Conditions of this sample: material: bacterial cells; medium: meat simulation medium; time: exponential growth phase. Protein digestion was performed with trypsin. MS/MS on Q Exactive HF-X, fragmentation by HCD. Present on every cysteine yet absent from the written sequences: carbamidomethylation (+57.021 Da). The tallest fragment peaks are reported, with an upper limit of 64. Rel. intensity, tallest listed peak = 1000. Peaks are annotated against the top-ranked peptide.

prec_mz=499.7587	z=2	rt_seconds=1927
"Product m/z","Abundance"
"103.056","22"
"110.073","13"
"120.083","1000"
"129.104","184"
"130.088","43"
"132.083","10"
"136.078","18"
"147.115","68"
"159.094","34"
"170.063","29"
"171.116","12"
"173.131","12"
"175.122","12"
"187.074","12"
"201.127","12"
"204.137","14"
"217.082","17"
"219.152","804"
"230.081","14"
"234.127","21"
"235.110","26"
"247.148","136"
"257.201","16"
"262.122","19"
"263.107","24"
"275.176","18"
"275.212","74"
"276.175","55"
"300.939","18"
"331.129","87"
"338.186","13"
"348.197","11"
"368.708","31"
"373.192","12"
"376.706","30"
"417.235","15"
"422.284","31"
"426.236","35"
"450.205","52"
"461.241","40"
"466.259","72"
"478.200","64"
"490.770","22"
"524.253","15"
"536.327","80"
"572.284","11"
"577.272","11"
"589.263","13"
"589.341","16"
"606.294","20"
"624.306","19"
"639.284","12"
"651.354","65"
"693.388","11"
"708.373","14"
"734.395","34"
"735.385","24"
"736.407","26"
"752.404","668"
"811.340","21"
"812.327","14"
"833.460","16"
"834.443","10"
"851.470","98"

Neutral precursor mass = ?
Subtract 1.00728 from the m/z and multiply the result by 2: 997.503 Da.

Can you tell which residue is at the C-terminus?
Residue: lysine (K).

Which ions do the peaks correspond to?
120.08  imm F
129.10  y1-H2O
130.09  y1-NH3
147.12  y1
204.14  y2
235.11  a2
263.11  b2
275.18  y3
368.71  y7^2+
461.24  y5
589.34  y6
736.41  y7

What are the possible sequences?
{"FDFKGEAGK": "99%"}
Probable second peptide in the scan: FVTDNFKK (2+, m/z 499.78): b2 247.15, y2 275.21, b3 348.20, y3 422.28, y4 536.33, b5 577.27, y5 651.35, y6 752.40, y7 851.47